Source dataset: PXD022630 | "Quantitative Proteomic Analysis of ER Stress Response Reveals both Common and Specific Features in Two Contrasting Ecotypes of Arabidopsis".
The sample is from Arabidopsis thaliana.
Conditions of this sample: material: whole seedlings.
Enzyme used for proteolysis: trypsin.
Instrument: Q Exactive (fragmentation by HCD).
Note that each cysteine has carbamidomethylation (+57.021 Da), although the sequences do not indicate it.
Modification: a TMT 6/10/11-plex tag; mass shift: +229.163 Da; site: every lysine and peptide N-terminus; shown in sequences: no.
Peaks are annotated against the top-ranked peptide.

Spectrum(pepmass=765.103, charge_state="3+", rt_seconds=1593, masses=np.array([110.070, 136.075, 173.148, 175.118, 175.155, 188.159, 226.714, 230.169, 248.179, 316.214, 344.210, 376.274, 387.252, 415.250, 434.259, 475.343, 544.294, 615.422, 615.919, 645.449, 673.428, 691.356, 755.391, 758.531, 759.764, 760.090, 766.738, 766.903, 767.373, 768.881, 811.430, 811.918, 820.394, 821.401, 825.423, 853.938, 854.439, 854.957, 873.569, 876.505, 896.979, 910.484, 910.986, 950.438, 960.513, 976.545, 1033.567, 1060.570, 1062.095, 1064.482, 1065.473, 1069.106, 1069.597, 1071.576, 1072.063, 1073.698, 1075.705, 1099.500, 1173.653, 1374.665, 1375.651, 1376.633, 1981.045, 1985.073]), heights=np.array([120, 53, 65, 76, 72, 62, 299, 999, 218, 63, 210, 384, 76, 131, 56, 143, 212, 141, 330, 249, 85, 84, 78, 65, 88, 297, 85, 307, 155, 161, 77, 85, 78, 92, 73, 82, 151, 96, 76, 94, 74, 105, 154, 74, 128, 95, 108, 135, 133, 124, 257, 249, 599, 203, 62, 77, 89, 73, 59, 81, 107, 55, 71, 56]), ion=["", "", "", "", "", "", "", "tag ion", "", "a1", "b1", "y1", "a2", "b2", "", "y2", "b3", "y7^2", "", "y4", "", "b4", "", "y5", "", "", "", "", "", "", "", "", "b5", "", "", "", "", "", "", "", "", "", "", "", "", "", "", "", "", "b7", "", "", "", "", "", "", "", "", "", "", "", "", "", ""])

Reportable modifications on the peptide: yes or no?
No, none.

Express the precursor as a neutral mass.
The neutral mass is 2292.287 Da, from (m/z − 1.00728) × 3.

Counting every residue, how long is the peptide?
Residues: 14.

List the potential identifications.
* NAEFEEDKNLGLVK: near certain, 99%

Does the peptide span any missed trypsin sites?
Uncut after K8; total 1.

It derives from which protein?
COP9 signalosome complex subunit 3 (CSN3, Q8W575), residues 283 to 296; it is shared, with other genes numbering 2.

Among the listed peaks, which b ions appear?
b1, b2, b3, b4, b5 and b7.

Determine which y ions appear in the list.
y1, y2, y4, y5 and y7.